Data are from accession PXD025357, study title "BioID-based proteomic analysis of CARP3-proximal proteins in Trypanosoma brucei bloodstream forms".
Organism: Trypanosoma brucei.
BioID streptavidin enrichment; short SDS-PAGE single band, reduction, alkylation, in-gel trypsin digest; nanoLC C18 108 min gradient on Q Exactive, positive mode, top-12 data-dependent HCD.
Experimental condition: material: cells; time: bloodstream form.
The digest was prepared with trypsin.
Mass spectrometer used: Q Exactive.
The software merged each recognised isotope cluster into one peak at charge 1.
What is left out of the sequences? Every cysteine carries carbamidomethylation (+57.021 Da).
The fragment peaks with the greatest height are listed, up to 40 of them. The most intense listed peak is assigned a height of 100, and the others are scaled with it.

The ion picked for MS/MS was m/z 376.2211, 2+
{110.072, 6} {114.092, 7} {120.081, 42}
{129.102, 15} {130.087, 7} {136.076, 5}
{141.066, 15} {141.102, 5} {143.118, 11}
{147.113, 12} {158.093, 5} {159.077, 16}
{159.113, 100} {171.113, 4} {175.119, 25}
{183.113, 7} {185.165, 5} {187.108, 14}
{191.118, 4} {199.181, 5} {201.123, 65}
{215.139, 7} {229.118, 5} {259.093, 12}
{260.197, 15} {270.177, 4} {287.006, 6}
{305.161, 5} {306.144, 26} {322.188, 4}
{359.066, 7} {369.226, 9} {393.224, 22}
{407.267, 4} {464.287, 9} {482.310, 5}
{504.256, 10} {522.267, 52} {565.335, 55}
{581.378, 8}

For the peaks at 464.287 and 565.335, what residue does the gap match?
The separation is 101.048, consistent with threonine (T) at residue mass 101.048.

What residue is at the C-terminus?
K = lysine.

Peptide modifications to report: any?
No modification to report.

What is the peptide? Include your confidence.
SVTGFLK (prob. 0.99)

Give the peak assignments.
147.113 [y1], 260.197 [y2], 407.267 [y3], 464.287 [y4], 565.335 [y5], 187.108 [b2], 129.102 [y1-H2O], 130.087 [y1-NH3], 159.113 [a2], 141.066 [int. TG-H2O], 159.077 [int. TG], 183.113 [int. VT-H2O], 201.123 [int. VT], 306.144 [int. TGF], 120.081 [immonium F]

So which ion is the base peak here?
The m/z 159.113 peak is a2, meaning the first 2 residues (SV), charge 1+, minus CO.

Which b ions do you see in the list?
b2.

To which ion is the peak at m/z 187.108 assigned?
The peak at m/z 187.108 belongs to b2, i.e. the first 2 residues (SV), charge 1+.

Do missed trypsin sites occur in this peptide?
No site was missed.